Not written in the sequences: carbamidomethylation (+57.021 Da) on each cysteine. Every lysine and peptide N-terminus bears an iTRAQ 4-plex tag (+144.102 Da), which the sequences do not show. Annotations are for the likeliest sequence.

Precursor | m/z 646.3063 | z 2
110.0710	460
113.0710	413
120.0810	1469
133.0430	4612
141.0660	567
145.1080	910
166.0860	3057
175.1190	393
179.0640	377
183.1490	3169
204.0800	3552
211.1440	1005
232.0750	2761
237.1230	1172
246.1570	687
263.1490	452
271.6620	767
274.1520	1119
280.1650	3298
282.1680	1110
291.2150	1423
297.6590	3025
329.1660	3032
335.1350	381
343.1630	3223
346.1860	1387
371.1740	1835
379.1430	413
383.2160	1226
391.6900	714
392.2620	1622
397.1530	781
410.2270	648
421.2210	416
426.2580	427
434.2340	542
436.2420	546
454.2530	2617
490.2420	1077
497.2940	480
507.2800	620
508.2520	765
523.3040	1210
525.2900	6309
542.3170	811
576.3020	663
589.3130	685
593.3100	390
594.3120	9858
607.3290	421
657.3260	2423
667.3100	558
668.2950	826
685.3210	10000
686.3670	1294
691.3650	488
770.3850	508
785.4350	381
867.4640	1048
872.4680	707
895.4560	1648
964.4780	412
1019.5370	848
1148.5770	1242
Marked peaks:
685.32	b5
525.29	b4
133.04	Imm-C(cam)
343.16	b5 2+
166.09	y1
454.25	b3
657.33	a5
371.17	int(CPL)
895.46	b7
120.08	Imm-F
383.22	b2
237.12	y2
282.17	b1
867.46	a7
145.11	intact tag
397.15	y3
391.69	b6 2+
507.28	b4-H2O
667.31	b5-H2O
436.24	b3-H2O
497.29	a4
110.07	Imm-H
426.26	a3
379.14	y3-H2O
Best candidate: HTAACPLCAF, secure
Formula: C53[13C]3H86N15[15N]O15S2 | Calculated monoisotopic mass: 1290.5971 Da | Bond coverage: 9 of 9 | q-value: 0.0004 | Termini: one end was not made by the enzyme | Order not shown by the fragments: none

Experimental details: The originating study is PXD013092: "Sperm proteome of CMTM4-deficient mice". Sampled organism(s): Mus musculus. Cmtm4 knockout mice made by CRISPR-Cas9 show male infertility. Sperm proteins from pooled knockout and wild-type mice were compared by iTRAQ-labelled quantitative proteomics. Conditions of this sample: material: sperm; itraq mix: Cmtm4 knockout and wild type. The digest was prepared with trypsin. Acquisition instrument: Q Exactive.